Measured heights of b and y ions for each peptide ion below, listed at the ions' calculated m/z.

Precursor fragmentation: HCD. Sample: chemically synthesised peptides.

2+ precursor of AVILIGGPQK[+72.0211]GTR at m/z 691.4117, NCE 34
- mass=171.113;height=16 <b2>
- mass=175.119;height=5 <y1>
- mass=276.167;height=1 <y2>
- mass=284.197;height=47 <b3>
- mass=333.188;height=4 <y3>
- mass=379.711;height=2 <y6++>
- mass=397.281;height=17 <b4>
- mass=408.222;height=2 <y7++>
- mass=436.733;height=1 <y8++>
- mass=493.275;height=2 <y9++>
- mass=510.365;height=1 <b5>
- mass=533.304;height=3 <y4>
- mass=567.386;height=1 <b6>
- mass=661.363;height=1 <y5>
- mass=758.416;height=12 <y6>
- mass=815.437;height=23 <y7>
- mass=872.458;height=100 <y8>
- mass=985.543;height=45 <y9>
- mass=1098.627;height=21 <y10>
- mass=1211.711;height=5 <y11>

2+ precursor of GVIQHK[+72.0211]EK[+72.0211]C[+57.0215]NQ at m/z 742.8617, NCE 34
- mass=147.076;height=49 <y1>
- mass=157.097;height=18 <b2>
- mass=261.119;height=47 <y2>
- mass=270.181;height=12 <b3>
- mass=398.240;height=4 <b4>
- mass=532.790;height=17 <b8++>
- mass=535.299;height=35 <b5>
- mass=735.415;height=70 <b6>
- mass=864.457;height=86 <b7>
- mass=1064.573;height=100 <b8>

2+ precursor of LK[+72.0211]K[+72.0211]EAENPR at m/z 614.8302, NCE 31
- mass=175.119;height=7 <y1>
- mass=272.172;height=19 <y2>
- mass=314.207;height=41 <b2>
- mass=322.187;height=1 <b4++>
- mass=386.215;height=11 <y3>
- mass=458.230;height=8 <y7++>
- mass=514.324;height=14 <b3>
- mass=515.257;height=9 <y4>
- mass=527.774;height=1 <b8++>
- mass=558.288;height=26 <y8++>
- mass=586.294;height=29 <y5>
- mass=643.366;height=3 <b4>
- mass=714.403;height=1 <b5>
- mass=715.337;height=54 <y6>
- mass=843.446;height=1 <b6>
- mass=915.453;height=100 <y7>
- mass=957.489;height=1 <b7>
- mass=1115.569;height=6 <y8>

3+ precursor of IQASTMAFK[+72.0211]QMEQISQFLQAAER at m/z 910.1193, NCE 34
- mass=175.119;height=24 <y1>
- mass=242.150;height=29 <b2>
- mass=304.162;height=11 <y2>
- mass=313.187;height=13 <b3>
- mass=375.199;height=19 <y3>
- mass=400.219;height=3 <b4>
- mass=446.236;height=24 <y4>
- mass=525.768;height=4 <b9++>
- mass=574.294;height=27 <y5>
- mass=687.378;height=34 <y6>
- mass=703.344;height=6 <b7>
- mass=834.447;height=43 <y7>
- mass=850.413;height=5 <b8>
- mass=962.505;height=24 <y8>
- mass=1049.537;height=100 <y9>
- mass=1050.529;height=47 <b9>
- mass=1162.621;height=30 <y10>
- mass=1178.587;height=5 <b10>
- mass=1290.680;height=22 <y11>
- mass=1419.723;height=18 <y12>
- mass=1550.763;height=14 <y13>
- mass=1678.822;height=5 <y14>
- mass=1679.813;height=5 <b14>

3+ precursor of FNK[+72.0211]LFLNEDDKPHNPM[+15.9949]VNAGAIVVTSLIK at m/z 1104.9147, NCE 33
- mass=147.113;height=8 <y1>
- mass=260.197;height=10 <y2>
- mass=262.119;height=12 <b2>
- mass=373.281;height=6 <y3>
- mass=460.313;height=8 <y4>
- mass=462.235;height=100 <b3>
- mass=561.361;height=12 <y5>
- mass=575.319;height=19 <b4>
- mass=660.429;height=9 <y6>
- mass=722.387;height=7 <b5>
- mass=759.497;height=5 <y7>
- mass=939.019;height=9 <y18++>
- mass=1000.640;height=9 <y10>
- mass=1071.677;height=7 <y11>
- mass=1185.720;height=7 <y12>
- mass=1221.081;height=9 <b21++>
- mass=1239.636;height=8 <y23++>
- mass=1284.789;height=9 <y13>
- mass=1296.178;height=7 <y24++>
- mass=1369.713;height=8 <y25++>
- mass=1528.877;height=10 <y15>

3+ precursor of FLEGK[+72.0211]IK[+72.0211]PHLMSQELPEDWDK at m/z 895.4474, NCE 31
- mass=147.113;height=13 <y1>
- mass=261.160;height=93 <b2>
- mass=262.140;height=20 <y2>
- mass=390.202;height=12 <b3>
- mass=395.174;height=5 <y6++>
- mass=447.224;height=4 <b4>
- mass=448.219;height=27 <y3>
- mass=451.716;height=2 <y7++>
- mass=516.238;height=2 <y8++>
- mass=563.246;height=17 <y4>
- mass=597.830;height=1 <b9++>
- mass=647.340;height=8 <b5>
- mass=654.372;height=1 <b10++>
- mass=692.289;height=5 <y5>
- mass=719.892;height=1 <b11++>
- mass=760.424;height=4 <b6>
- mass=789.341;height=100 <y6>
- mass=814.375;height=23 <y13++>
- mass=862.901;height=36 <y14++>
- mass=891.958;height=1 <b14++>
- mass=902.425;height=15 <y7>
- mass=960.540;height=2 <b7>
- mass=962.959;height=24 <y15++>
- mass=1019.501;height=12 <y16++>
- mass=1031.468;height=7 <y8>
- mass=1119.559;height=7 <y17++>
- mass=1148.070;height=22 <y18++>
- mass=1159.527;height=5 <y9>
- mass=1212.591;height=31 <y19++>
- mass=1246.559;height=16 <y10>
- mass=1269.133;height=2 <y20++>
- mass=1269.615;height=3 <b20++>
- mass=1307.736;height=1 <b10>
- mass=1377.599;height=14 <y11>
- mass=1490.683;height=7 <y12>
- mass=1627.742;height=5 <y13>
- mass=1724.795;height=19 <y14>
- mass=1924.911;height=2 <y15>

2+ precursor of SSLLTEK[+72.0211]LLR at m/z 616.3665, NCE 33
- mass=175.071;height=8 <b2>
- mass=175.119;height=21 <y1>
- mass=288.155;height=17 <b3>
- mass=288.203;height=11 <y2>
- mass=401.239;height=4 <b4>
- mass=401.287;height=6 <y3>
- mass=416.250;height=2 <y6++>
- mass=472.792;height=2 <y7++>
- mass=601.403;height=14 <y4>
- mass=730.446;height=27 <y5>
- mass=831.493;height=100 <y6>
- mass=944.578;height=54 <y7>
- mass=1057.662;height=11 <y8>

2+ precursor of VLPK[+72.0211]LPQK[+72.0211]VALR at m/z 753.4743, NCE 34
- mass=175.119;height=25 <y1>
- mass=213.160;height=4 <b2>
- mass=288.203;height=7 <y2>
- mass=359.240;height=3 <y3>
- mass=442.272;height=5 <y7++>
- mass=510.329;height=4 <b4>
- mass=647.398;height=34 <y10++>
- mass=658.425;height=3 <y5>
- mass=883.536;height=100 <y7>
- mass=996.620;height=38 <y8>
- mass=1196.736;height=9 <y9>
- mass=1293.789;height=31 <y10>

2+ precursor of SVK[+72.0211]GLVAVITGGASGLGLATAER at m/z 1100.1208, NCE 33
- mass=175.119;height=26 <y1>
- mass=187.108;height=4 <b2>
- mass=304.162;height=4 <y2>
- mass=375.199;height=7 <y3>
- mass=387.224;height=16 <b3>
- mass=444.245;height=21 <b4>
- mass=476.246;height=10 <y4>
- mass=547.283;height=6 <y5>
- mass=557.329;height=19 <b5>
- mass=656.398;height=8 <b6>
- mass=660.367;height=5 <y6>
- mass=717.389;height=11 <y7>
- mass=727.435;height=12 <b7>
- mass=826.503;height=7 <b8>
- mass=830.473;height=6 <y8>
- mass=887.495;height=14 <y9>
- mass=974.527;height=15 <y10>
- mass=1045.564;height=12 <y11>
- mass=1102.585;height=31 <y12>
- mass=1159.607;height=71 <y13>
- mass=1260.654;height=98 <y14>
- mass=1373.738;height=100 <y15>
- mass=1472.807;height=42 <y16>
- mass=1543.844;height=77 <y17>
- mass=1642.912;height=28 <y18>
- mass=1813.018;height=8 <y20>

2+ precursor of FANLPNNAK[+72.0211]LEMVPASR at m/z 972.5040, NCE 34
- mass=175.119;height=100 <y1>
- mass=262.151;height=9 <y2>
- mass=333.156;height=32 <b3>
- mass=430.241;height=37 <y4>
- mass=749.888;height=8 <y13++>
- mass=789.392;height=11 <y7>
- mass=902.476;height=14 <y8>
- mass=1102.593;height=10 <y9>
- mass=1173.630;height=9 <y10>
- mass=1401.715;height=18 <y12>
- mass=1498.768;height=52 <y13>

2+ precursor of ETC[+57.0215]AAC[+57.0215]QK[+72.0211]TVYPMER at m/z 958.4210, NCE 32
- mass=175.119;height=39 <y1>
- mass=231.098;height=10 <b2>
- mass=304.162;height=5 <y2>
- mass=435.202;height=16 <y3>
- mass=532.255;height=100 <y4>
- mass=548.279;height=2 <y8++>
- mass=695.318;height=47 <y5>
- mass=794.387;height=26 <y6>
- mass=843.376;height=3 <y13++>
- mass=871.365;height=2 <b14++>
- mass=895.434;height=34 <y7>
- mass=1095.550;height=17 <y8>
- mass=1223.609;height=22 <y9>
- mass=1383.640;height=2 <y10>